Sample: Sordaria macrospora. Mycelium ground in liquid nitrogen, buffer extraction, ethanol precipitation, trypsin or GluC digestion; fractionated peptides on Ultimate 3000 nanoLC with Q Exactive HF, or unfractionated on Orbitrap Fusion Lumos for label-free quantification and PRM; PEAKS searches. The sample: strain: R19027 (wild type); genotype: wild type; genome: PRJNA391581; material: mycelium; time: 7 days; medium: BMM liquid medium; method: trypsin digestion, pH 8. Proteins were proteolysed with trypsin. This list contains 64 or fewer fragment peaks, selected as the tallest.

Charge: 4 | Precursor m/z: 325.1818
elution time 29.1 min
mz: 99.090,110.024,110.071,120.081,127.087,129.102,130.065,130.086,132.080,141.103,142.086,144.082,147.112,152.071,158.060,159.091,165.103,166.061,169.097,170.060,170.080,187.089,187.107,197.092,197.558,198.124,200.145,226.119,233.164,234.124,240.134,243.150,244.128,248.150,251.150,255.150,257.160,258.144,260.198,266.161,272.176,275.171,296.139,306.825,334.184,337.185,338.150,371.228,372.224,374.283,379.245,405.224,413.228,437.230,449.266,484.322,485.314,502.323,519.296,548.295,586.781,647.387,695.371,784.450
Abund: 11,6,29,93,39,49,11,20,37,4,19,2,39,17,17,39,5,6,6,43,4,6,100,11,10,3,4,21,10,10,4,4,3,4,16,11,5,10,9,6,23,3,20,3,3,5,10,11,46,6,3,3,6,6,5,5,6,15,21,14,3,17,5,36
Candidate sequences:
#1 DVWIHKFPQK: 99%
Elemental formula: C63H92N16O14
Precursor error: +0.2 ppm
Share of listed intensity explained: 57%
Bond coverage: 7 of 9
Taxon: Sordaria macrospora
Measured neutral mass: 1296.698 Da
Marked peaks:
ion	m/z
y1	147.11
y2	275.17
y3	372.22
y4	519.30
y5	647.39
y6	784.45
y7 2+	449.27
y1-H2O	129.10
y1-NH3	130.09
y2-H2O	257.16
y2-NH3	258.14
b2-H2O	197.09
a2	187.11
int(PQ-CO)	198.12
int(PQ)	226.12
int(IH)	251.15
int(HK)	266.16
int(IHK)	379.25
int(HKF)	413.23
int(WIH)	437.23
immonium H	110.07
immonium F	120.08
immonium W	159.09